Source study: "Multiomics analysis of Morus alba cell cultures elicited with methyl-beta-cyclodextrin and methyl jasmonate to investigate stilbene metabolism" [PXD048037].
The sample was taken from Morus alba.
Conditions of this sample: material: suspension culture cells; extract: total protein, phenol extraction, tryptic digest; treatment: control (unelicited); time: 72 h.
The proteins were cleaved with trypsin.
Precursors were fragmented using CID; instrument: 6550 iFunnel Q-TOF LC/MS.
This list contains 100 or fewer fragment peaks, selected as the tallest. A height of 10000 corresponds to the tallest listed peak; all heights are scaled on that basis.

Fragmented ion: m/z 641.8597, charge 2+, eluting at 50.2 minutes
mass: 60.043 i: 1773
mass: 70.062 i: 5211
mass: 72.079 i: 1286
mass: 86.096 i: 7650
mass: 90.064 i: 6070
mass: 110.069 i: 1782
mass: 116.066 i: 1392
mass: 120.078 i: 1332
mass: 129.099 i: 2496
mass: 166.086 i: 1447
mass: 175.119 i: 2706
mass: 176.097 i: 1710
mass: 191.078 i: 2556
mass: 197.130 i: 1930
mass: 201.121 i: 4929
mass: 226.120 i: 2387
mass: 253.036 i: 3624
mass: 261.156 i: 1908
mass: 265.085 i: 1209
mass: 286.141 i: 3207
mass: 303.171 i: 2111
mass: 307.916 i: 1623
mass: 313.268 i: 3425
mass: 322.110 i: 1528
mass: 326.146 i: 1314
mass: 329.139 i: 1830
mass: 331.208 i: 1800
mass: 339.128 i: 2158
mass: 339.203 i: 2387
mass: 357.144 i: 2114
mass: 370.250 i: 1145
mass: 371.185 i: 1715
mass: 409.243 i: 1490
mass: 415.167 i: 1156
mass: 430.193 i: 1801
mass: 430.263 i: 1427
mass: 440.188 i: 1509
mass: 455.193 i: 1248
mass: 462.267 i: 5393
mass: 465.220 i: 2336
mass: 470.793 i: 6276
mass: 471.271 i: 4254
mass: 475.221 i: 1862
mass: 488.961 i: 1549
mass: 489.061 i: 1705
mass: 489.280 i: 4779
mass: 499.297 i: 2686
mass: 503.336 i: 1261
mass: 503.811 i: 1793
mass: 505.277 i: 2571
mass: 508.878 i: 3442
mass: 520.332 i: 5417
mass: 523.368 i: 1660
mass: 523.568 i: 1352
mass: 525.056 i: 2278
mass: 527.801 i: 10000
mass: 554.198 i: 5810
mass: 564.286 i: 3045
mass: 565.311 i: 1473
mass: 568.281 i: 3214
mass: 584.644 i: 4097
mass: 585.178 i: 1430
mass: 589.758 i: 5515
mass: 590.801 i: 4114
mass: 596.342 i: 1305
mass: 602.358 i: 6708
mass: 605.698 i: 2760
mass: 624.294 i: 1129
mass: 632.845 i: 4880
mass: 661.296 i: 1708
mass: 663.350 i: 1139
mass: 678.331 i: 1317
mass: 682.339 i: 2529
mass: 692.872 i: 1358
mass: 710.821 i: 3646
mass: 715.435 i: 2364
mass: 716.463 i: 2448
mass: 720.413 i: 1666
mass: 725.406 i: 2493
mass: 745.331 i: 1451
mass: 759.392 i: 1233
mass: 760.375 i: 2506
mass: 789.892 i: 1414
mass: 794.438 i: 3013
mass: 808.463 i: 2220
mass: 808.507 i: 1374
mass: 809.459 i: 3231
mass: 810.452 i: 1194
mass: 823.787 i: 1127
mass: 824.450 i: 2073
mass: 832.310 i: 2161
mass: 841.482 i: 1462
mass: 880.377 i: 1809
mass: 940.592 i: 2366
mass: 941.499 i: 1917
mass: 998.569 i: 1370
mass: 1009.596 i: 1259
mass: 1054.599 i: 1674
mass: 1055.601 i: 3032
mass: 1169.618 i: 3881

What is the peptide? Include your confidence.
- IDGGPQILSAGVR (very strong)

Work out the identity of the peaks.
y1 175.119, y3 331.208, y5 489.280, y6 602.358, y7 715.435, y10++ 499.297, y11 1054.599, y11++ 527.801, y12 1169.618, b3 286.141, b6 568.281, b8 794.438, y5-H2O 471.271, y9-NH3++ 462.267, b7-H2O 663.350, a2 201.121, parent-H2O++ 632.845, int. PQI 339.203, imm(S) 60.043, imm(P) 70.062, imm(V) 72.079, imm(L/I) 86.096